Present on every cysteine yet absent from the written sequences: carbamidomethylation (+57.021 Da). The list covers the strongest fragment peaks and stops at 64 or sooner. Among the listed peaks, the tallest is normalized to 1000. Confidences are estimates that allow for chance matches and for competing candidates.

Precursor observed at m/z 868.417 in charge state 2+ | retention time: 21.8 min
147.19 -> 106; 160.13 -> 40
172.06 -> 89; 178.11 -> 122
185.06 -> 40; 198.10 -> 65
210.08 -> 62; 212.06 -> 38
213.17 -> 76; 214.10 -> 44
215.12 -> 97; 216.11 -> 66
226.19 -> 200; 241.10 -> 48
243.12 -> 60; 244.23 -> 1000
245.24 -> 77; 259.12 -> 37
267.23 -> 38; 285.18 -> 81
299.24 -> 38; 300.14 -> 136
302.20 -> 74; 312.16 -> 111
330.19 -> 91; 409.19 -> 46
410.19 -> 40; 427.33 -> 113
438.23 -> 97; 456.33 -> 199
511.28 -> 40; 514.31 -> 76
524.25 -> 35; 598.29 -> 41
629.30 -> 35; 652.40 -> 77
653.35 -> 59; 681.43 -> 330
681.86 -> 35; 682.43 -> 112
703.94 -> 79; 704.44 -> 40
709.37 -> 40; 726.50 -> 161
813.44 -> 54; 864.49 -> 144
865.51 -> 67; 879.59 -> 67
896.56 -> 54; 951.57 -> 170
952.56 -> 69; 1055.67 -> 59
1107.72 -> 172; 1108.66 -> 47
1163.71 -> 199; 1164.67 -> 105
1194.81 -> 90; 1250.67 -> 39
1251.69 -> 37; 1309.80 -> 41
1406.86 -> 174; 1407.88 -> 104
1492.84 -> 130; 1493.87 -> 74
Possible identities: {"GGGASPDSPNSKPQPDPK": "99%"}
Bonds covered: 12 of 17
Precursor neutral mass: 1734.819 Da
Order not shown by the fragments: S11-K12, P13-Q14, P15-D16
Explained peaks: 147.19 [y1] | 244.23 [y2] | 456.33 [y4] | 681.43 [y6] | 896.56 [y8] | 1107.72 [y10] | 1194.81 [y11] | 1309.80 [y12] | 1406.86 [y13] | 703.94 [y13^2] | 172.06 [b3] | 243.12 [b4] | 330.19 [b5] | 427.33 [b6] | 629.30 [b8] | 726.50 [b9] | 1055.67 [b12] | 1492.84 [b16] | 879.59 [y8-17] | 312.16 [b5-18] | 409.19 [b6-18] | 524.25 [b7-18] | 709.37 [b9-17] | 215.12 [a4] | 302.20 [a5] | 514.31 [a7] | 226.19 [y2-18 or b4-17] | 1108.66 [y10 iso1] | 1407.88 [y13 iso1]

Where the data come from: Proteins were cut into peptides with trypsin. Fragmentation mode: HCD. Expect fragment mass errors of up to 0.5 m/z.